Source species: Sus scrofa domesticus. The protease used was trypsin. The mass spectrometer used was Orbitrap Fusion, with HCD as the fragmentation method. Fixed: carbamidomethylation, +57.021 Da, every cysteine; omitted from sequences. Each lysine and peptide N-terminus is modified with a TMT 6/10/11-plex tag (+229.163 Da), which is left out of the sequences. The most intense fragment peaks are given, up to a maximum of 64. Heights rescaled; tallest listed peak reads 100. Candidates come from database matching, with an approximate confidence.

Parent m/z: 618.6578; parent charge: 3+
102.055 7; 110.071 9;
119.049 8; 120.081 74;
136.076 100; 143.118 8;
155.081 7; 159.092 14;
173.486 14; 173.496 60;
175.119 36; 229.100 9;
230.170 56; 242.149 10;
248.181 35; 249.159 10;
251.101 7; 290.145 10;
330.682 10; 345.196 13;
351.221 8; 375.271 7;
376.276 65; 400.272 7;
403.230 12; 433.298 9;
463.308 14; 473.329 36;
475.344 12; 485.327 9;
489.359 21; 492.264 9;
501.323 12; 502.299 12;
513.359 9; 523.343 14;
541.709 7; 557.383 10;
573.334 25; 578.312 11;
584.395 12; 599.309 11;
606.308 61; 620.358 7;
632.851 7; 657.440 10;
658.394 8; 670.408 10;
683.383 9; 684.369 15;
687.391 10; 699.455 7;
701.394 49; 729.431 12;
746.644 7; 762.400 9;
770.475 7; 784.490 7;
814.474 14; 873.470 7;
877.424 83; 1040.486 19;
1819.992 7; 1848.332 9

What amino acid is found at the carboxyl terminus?
Arginine, written R.

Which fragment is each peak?
- F immonium, 120.081
- Y immonium, 136.076
- y1, 175.119
- cleaved tag, 230.170
- internal-IQ, 242.149
- y2, 290.145
- b1, 345.196
- y3, 403.230
- b2, 492.264
- y4, 502.299
- y5, 573.334
- a3, 578.312
- b3, 606.308
- y6-18, 683.383
- y6-17, 684.369
- y6, 701.394
- b5, 762.400
- y7, 814.474
- b6, 877.424
- b7, 1040.486

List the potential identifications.
1) DFNVGDYIQAVLDR | 99%

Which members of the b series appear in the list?
b1, b2, b3, b5, b6 and b7.

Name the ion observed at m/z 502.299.
m/z 502.299 is y4: the last 4 residues (VLDR), charge 1+.

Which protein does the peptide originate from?
Alpha-1,4 glucan phosphorylase (A0A4X1SEW9), residues 257 to 270 (shared; other genes: 16).